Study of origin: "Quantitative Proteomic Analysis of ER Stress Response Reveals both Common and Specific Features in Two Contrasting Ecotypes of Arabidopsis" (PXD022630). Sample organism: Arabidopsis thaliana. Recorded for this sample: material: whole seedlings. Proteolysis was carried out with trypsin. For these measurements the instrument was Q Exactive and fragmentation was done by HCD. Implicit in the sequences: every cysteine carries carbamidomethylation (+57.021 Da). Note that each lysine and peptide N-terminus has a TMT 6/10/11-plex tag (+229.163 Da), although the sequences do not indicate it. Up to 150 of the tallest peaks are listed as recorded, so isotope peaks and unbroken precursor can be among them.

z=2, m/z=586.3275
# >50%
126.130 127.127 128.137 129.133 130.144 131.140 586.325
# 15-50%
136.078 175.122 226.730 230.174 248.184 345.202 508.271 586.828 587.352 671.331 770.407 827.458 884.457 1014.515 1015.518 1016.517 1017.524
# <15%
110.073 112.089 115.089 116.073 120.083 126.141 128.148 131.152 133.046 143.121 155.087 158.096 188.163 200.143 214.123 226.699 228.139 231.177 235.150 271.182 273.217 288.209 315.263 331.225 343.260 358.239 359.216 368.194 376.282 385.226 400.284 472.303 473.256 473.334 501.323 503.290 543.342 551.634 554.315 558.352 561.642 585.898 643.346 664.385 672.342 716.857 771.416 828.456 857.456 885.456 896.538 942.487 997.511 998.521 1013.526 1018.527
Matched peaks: 175.122 (y1+), 288.209 (y2+), 501.323 (y4+), 664.385 (y5+), 827.458 (y6+), 345.202 (b1+), 508.271 (b2+), 671.331 (b3+), 770.407 (b4+), 884.457 (b5+), 158.096 (y1-NH3+), 271.182 (y2-NH3+), 385.226 (y3-NH3+), 643.346 (a3+), 586.325 (prec++), 200.143 (internal NI-CO), 214.123 (internal VN), 228.139 (internal NI), 112.089 (imm(R-NH3)), 136.078 (imm(Y)), 230.174 (whole tag), 126.130 (reporter ion), 127.127 (reporter ion), 128.137 (reporter ion), 129.133 (reporter ion), 130.144 (reporter ion), 131.140 (reporter ion), 131.152 (reporter ion), 231.177 (whole tag iso1), 586.828 (prec++ iso1), 672.342 (b3+ iso1), 771.416 (b4+ iso1), 828.456 (y6+ iso1), 885.456 (b5+ iso1)
Ranked matches:
- DYYVNIR [very strong, 99%]
Monoisotopic mass: 1170.6236 Da | Precursor error: +14.4 ppm | Intensity explained: 74% | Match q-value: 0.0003 | Precursor neutral mass: 1170.640 Da